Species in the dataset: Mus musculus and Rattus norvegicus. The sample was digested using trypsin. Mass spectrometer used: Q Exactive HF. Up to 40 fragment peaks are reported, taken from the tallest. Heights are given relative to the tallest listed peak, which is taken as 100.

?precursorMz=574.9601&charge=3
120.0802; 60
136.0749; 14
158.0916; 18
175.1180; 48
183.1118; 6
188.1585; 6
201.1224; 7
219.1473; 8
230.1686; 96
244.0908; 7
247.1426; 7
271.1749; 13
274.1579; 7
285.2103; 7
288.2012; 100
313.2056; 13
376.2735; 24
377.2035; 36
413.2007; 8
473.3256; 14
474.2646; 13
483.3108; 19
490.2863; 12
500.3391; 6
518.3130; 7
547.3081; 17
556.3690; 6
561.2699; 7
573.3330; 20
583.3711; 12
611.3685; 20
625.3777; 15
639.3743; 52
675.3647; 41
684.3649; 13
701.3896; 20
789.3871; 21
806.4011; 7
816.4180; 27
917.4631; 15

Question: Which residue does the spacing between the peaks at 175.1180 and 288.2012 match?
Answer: The observed gap, 113.0832, agrees with the residue mass of leucine or isoleucine (L/I), 113.0841.

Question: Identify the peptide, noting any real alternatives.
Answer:
  (tmt)-M(ox)LGQMTDQVADLR	0.99

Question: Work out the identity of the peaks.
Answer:
- y1, 175.1180
- y2, 288.2012
- y4, 474.2646
- y5, 573.3330
- y6, 701.3896
- y7, 816.4180
- y8, 917.4631
- b1, 377.2035
- b2, 490.2863
- b3, 547.3081
- b4, 675.3647
- b5, 806.4011
- y1-17, 158.0916
- y2-17, 271.1749
- y6-17, 684.3649
- b3-64, 483.3108
- b4-64, 611.3685
- int. DQ, 244.0908
- cleaved tag, 230.1686

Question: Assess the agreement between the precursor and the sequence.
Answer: The error is -3.4 ppm, given a calculated m/z of 574.9621.

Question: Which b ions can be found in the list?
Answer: b1, b2, b3, b4 and b5.